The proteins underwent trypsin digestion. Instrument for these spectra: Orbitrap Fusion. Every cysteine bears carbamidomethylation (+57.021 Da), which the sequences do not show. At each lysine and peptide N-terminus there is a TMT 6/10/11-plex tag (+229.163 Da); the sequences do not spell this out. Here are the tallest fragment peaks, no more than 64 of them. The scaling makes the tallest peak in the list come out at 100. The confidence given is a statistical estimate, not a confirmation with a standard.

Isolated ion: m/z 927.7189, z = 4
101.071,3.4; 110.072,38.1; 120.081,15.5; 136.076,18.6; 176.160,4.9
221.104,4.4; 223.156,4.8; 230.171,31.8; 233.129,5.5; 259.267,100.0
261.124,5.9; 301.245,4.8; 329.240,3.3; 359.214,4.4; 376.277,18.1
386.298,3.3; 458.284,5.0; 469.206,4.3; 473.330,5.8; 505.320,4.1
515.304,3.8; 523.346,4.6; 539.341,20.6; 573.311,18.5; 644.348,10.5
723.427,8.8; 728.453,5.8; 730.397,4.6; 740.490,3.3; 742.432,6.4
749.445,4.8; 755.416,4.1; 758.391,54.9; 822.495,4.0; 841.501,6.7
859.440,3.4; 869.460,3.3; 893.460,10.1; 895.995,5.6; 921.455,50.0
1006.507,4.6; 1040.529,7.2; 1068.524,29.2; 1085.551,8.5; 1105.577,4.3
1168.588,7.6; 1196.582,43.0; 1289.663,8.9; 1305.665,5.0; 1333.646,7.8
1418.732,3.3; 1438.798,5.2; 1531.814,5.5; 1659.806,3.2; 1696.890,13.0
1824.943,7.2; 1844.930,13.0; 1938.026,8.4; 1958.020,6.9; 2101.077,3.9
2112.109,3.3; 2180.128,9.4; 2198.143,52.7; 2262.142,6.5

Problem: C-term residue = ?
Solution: K, lysine.

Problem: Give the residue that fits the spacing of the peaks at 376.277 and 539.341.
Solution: The residue mass of tyrosine (Y) is 163.063, which matches the gap of 163.064.

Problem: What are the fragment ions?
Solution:
y1 +K 376.277
y2 +Y 539.341
y4 +TD 755.416
y5 +N 869.460
y14 2262.142
b1 +E 359.214
b2 +V 458.284
b3 +D 573.311
b4 +A 644.348
b5 +N 758.391
b6 +Y 921.455
b7 +F 1068.524
b8 +Q 1196.582
b9 +H 1333.646
y8-CH4SO 1438.798
y11-CH4SO 1824.943
y12-CH4SO 1938.026
y14-CH4SO 2198.143
a5 730.397
a6 893.460
a7 1040.529
a8 1168.588
internal PY-CO 233.129
internal PY 261.124
imm Q 101.071
imm H 110.072
imm F 120.081
imm Y 136.076
cleaved tag 230.171

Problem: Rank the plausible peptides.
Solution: EVDANYFQHIPYLEQEM(ox)KENTDYK, very strong, 99%
Another precursor seems to contribute: QVDGIVFM(ox)GGNITDEHVAEFK (3+, m/z 927.49): y2 523.346, y4 723.427, b5 742.432, y5 822.495, b6 841.501